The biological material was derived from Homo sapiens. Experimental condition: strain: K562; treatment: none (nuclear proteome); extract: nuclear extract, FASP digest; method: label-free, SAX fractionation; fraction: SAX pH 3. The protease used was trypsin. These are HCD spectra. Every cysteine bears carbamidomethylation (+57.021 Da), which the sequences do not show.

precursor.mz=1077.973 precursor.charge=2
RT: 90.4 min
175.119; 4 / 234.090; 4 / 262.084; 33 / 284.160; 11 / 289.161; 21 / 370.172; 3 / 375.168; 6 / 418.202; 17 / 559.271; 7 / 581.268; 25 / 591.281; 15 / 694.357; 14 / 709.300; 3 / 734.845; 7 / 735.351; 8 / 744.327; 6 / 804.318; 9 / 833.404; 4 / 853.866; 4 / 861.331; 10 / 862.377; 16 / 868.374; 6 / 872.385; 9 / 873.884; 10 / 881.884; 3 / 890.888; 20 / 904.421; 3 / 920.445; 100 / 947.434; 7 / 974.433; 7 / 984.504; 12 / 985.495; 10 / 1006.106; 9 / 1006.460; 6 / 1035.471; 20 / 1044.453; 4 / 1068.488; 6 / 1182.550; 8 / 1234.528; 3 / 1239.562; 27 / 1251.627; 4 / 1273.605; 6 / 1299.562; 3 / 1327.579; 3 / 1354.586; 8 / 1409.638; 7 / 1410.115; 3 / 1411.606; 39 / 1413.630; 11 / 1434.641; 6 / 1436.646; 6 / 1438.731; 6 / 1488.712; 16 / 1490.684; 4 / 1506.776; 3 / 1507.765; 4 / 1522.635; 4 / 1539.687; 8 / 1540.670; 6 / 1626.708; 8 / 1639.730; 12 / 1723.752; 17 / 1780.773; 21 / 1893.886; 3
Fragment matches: 175.119 = y1 +R | 289.161 = y3 +GG | 418.202 = y4 +E | 581.268 = y5 +Y | 694.357 = y6 +L | 920.445 = y8 +PE | 1035.471 = y9 +D | 1182.550 = y10 +F | 1239.562 = y11 +G | 1354.586 = y12 +N[Deamidated] | 1411.606 = y13 +G | 1539.687 = y14 +Q | 1626.708 = y15 +S | 1723.752 = y16 +P | 862.377 = y16 2+ | 1780.773 = y17 +G | 890.888 = y17 2+ | 947.434 = y18 2+ +I | 262.084 = b2 +TC | 375.168 = b3 +I | 744.327 = b7 | 1522.635 = y14-NH3 | 853.866 = y16-NH3 2+ | 881.884 = y17-H2O 2+ | 234.090 = a2 | 370.172 = internal-GPSQ
Assignment: TCIGPSQGN[Deamidated]GFDPELYEGGR - confident
Calculated mass: 2153.9324 Da
Intensity explained: 63%
Organism: Homo sapiens
Precursor neutral mass: 2153.931 Da